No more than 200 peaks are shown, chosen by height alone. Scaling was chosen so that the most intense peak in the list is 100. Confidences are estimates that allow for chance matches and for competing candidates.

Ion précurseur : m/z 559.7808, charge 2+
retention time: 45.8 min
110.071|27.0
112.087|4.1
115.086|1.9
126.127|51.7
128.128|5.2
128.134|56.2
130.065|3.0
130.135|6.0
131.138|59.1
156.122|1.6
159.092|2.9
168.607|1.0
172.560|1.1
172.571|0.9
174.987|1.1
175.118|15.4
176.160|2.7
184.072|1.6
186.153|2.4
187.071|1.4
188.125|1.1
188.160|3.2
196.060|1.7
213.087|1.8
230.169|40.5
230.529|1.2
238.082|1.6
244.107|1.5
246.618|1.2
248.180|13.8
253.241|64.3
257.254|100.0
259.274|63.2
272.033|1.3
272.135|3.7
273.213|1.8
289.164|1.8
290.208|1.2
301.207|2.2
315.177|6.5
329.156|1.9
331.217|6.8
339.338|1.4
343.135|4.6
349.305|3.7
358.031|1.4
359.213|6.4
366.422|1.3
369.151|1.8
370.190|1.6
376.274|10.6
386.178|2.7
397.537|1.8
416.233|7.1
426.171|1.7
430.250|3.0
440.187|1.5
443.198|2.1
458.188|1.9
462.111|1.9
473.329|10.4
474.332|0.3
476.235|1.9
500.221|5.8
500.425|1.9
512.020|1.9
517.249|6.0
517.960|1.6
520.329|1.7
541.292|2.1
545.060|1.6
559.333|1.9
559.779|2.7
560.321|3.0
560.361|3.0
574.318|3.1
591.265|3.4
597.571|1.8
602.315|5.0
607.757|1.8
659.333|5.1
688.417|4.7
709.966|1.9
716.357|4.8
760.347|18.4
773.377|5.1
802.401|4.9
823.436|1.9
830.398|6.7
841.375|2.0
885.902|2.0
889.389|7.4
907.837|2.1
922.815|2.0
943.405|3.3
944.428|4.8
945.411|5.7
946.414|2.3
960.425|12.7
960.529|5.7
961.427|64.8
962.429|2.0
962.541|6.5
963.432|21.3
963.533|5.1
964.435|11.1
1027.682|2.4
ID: [TMT6plex]-EGWGGGGNR, 0.99
Formula: C44[13C]4H72N15[15N]O15; Precursor mass error: +0.3 ppm; Explained intensity: 38%; Protein match: Myosin I (MGAL_10B069192, A0A8B6C3L8); Protein positions: 896-904; Taxon: Mytilus galloprovincialis; Measured neutral mass: 1117.547 Da; Order taken from the database: none
Peak annotations: 175.12 -> y1 +R; 289.16 -> y2 +N; 517.25 -> y6; 760.35 -> y8 +GW; 359.21 -> b1 +[TMT6plex]-E; 416.23 -> b2 +G; 602.32 -> b3 +W; 659.33 -> b4 +G; 716.36 -> b5 +G; 773.38 -> b6 +G; 830.40 -> b7 +G; 944.43 -> b8 +N; 272.14 -> y2-17; 329.16 -> y3-17; 386.18 -> y4-17; 443.20 -> y5-17; 500.22 -> y6-17; 331.22 -> a1; 574.32 -> a3; 802.40 -> a7; 559.78 -> prec^2; 112.09 -> R-17 immonium; 159.09 -> W immonium; 230.17 -> tag ion; 126.13 -> tag reporter; 128.13 -> tag reporter; 128.13 -> tag reporter; 130.14 -> tag reporter; 131.14 -> tag reporter

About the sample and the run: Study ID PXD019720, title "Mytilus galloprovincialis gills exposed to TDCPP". Sample: Mytilus galloprovincialis. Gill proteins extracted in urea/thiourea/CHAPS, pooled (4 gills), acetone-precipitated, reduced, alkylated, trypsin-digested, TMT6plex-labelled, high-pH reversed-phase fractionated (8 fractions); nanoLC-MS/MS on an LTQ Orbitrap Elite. Sample details: run type: fraction series; material: gills; mixed conditions: control, solvent control (acetone) and TDCPP 10 µg/L at 7 and 28 days; extract: high pH reversed-phase peptide fraction; fraction: fraction 3. Digest: trypsin. Instrument: LTQ Orbitrap Elite.